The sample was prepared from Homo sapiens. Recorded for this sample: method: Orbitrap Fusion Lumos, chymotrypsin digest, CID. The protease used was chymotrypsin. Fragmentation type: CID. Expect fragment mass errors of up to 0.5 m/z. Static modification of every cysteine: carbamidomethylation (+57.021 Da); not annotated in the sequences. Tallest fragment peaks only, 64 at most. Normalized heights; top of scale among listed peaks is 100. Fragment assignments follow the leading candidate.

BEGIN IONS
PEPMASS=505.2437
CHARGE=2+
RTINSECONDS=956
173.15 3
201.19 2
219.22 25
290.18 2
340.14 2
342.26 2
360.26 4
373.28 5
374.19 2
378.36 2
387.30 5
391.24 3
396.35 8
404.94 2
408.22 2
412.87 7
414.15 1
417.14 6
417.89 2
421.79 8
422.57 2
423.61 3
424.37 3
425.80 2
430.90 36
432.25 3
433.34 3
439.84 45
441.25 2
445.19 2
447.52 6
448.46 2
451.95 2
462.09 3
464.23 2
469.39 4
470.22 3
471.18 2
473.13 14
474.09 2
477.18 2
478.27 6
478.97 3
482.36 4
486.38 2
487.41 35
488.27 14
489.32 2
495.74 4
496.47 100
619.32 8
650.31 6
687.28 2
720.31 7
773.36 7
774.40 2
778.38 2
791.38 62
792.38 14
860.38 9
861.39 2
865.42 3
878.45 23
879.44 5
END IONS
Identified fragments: 219.22: y2 +SL; 290.18: y3 +A; 391.24: y4 +T; 650.31: y7 +SGN(deam); 778.38: y8 +K; 865.42: y9 +S; 433.34: y9(2+); 360.26: b4; 619.32: b7 +SGN(deam); 720.31: b8 +T; 791.38: b9 +A; 878.45: b10 +S; 439.84: b10(2+); 201.19: y2-18; 373.28: y4-18; 342.26: b4-18; 773.36: b9-18; 860.38: b10-18; 430.90: b10-18(2+); 496.47: parent-18(2+); 374.19: y4-18 M+1; 792.38: b9 M+1; 879.44: b10 M+1
Candidate sequences:
1) SGSKSGN(deam)TASL	98%
Error: +0.5 ppm; Backbone bonds with an ion: 7 of 10; Observed mass: 1008.473 Da; Order not shown by the fragments: S1-G2, S5-N7